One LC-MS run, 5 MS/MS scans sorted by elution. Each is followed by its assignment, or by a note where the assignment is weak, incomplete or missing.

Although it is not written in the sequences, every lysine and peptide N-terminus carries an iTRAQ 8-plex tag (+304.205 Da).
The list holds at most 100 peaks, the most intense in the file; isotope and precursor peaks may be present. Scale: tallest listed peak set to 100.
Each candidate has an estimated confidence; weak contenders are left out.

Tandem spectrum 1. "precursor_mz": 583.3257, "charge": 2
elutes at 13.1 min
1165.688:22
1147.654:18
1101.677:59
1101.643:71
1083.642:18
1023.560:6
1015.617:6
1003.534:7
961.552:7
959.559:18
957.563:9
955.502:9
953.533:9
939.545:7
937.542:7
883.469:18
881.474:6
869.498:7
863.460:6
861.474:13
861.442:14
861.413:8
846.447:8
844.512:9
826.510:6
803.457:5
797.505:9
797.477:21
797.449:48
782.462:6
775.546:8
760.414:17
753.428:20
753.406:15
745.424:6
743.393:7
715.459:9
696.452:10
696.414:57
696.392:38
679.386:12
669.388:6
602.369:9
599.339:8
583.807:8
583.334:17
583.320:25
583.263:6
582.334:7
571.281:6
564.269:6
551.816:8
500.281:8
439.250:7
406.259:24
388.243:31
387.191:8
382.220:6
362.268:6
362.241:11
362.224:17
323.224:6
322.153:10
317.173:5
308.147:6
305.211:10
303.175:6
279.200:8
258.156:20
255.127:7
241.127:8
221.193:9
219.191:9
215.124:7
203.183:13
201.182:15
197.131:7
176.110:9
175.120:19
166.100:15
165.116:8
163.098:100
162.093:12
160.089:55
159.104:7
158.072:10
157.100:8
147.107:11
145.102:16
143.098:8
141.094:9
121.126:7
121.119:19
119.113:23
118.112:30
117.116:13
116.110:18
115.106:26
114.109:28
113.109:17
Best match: TPVLEM[+15.9949]R
Conf.: possible
Measured neutral mass: 1164.637 Da
Annotated peaks:
| m/z | ion |
|---|---|
| 175.120 | y1 |
| 322.153 | y2 |
| 760.414 | y6 |
| 406.259 | b1 |
| 715.459 | b4 |
| 844.512 | b5 |
| 258.156 | y2-CH4SO |
| 500.281 | y4-CH4SO |
| 826.510 | b5-H2O |
| 583.334 | precursor++ |
| 305.211 | intact tag |
| 113.109 | tag reporter |
| 114.109 | tag reporter |
| 115.106 | tag reporter |
| 116.110 | tag reporter |
| 117.116 | tag reporter |
| 118.112 | tag reporter |
| 119.113 | tag reporter |
| 121.119 | tag reporter |

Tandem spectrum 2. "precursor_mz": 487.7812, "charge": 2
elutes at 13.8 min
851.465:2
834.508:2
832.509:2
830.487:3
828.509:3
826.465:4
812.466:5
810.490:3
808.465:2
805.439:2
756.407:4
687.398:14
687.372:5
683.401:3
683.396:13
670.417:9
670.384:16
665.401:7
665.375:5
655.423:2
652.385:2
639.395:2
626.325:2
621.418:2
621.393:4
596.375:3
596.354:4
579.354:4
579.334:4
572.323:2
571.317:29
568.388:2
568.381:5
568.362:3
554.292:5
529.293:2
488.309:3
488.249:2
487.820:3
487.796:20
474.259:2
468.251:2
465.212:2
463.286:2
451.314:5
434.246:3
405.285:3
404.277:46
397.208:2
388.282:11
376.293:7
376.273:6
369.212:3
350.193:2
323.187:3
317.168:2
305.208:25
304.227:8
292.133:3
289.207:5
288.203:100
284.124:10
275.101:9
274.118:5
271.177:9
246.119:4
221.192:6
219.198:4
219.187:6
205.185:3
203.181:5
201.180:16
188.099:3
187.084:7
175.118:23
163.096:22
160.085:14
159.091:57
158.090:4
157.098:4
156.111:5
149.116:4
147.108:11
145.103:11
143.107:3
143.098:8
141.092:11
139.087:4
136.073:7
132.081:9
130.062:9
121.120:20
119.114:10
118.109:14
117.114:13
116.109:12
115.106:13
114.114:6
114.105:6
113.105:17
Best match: none found
Measured neutral mass: 973.548 Da

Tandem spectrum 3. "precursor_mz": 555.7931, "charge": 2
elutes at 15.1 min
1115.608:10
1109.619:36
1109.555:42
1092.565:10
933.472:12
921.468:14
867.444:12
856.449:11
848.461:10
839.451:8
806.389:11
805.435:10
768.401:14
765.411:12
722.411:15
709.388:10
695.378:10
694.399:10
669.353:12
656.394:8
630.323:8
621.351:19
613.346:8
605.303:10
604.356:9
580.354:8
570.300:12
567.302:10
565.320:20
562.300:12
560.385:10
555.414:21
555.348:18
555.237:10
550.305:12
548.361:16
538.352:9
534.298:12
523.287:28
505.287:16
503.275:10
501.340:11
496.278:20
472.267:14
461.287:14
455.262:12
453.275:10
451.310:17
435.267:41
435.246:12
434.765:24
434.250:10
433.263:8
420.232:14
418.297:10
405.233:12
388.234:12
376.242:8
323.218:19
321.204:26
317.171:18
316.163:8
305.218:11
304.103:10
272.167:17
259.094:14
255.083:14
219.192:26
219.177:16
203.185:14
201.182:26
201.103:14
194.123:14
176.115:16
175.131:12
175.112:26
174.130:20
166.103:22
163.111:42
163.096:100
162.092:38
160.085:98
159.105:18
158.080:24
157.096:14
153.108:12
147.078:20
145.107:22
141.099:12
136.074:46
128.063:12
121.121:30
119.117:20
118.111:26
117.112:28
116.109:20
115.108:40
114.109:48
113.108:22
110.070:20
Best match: unassigned
Measured neutral mass: 1109.572 Da

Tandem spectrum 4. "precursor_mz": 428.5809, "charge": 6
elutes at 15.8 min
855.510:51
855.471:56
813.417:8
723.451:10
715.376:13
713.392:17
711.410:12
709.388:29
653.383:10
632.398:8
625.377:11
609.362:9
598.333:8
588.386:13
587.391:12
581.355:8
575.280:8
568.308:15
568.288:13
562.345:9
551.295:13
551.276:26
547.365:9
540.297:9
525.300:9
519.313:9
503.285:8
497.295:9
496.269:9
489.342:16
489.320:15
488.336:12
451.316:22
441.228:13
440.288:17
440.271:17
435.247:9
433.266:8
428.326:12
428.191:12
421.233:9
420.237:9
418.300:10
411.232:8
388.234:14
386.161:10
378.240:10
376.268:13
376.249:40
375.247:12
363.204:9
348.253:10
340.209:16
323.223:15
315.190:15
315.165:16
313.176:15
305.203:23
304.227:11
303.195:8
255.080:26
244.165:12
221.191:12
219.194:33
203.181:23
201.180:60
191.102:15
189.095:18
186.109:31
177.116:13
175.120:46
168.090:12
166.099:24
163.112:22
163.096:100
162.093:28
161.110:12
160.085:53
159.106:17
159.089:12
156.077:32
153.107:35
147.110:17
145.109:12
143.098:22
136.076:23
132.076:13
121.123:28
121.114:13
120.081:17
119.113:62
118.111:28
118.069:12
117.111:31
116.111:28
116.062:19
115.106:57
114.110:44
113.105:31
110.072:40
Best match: no peptide assigned
Measured neutral mass: 2565.442 Da

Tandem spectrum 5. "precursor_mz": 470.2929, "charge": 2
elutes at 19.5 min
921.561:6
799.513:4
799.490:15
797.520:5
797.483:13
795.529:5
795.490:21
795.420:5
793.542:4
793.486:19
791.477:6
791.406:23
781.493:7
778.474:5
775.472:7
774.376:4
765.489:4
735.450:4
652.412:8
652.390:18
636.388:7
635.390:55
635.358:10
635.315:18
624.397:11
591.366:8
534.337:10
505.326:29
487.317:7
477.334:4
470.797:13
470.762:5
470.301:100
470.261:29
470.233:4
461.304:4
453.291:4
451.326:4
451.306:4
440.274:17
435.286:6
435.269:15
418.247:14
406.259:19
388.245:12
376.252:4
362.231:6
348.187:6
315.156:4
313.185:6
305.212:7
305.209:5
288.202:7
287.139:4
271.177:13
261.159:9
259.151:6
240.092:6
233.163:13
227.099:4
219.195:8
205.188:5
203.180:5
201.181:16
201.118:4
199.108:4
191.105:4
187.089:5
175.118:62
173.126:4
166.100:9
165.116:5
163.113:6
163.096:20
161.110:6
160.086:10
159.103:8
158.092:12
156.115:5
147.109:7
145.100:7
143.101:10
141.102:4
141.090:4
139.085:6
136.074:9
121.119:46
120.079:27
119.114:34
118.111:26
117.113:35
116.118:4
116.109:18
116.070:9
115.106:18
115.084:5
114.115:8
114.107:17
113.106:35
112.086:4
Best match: none found
Measured neutral mass: 938.571 Da

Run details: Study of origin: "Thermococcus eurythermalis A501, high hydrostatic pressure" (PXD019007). Organism of origin: Thermococcus eurythermalis. The sample: strain: A501; material: cells; medium: Thermococcales rich medium; genome: CP008887-CP008888. Protease: trypsin. Measured on TripleTOF 5600.